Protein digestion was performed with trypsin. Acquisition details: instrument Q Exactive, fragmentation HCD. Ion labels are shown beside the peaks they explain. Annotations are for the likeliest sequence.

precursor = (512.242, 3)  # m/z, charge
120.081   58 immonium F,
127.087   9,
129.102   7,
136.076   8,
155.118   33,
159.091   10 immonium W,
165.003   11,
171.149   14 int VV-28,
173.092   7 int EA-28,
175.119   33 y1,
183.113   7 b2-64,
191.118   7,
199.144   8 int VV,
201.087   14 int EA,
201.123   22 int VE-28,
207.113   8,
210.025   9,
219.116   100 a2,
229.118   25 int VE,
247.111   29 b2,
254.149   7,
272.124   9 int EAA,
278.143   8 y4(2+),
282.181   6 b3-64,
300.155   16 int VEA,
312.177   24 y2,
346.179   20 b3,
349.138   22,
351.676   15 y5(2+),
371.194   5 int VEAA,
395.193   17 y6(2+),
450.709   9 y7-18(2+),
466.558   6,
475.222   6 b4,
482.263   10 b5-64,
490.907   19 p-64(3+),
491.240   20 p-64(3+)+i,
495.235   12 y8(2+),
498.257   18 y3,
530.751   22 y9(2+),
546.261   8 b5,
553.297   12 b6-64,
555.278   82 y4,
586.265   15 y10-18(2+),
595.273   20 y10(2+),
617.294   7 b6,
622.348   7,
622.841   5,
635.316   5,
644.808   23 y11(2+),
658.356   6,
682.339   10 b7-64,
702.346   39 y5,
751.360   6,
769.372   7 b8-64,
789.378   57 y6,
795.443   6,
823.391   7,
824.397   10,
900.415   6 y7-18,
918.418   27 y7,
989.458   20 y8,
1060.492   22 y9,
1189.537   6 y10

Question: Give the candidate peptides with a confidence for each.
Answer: M[Oxidation]VVEAAESFGWHR 0.99

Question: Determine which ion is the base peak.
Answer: The peak at m/z 219.116 is assigned to a2, which represents the first 2 residues (MV), charge 1+, minus CO.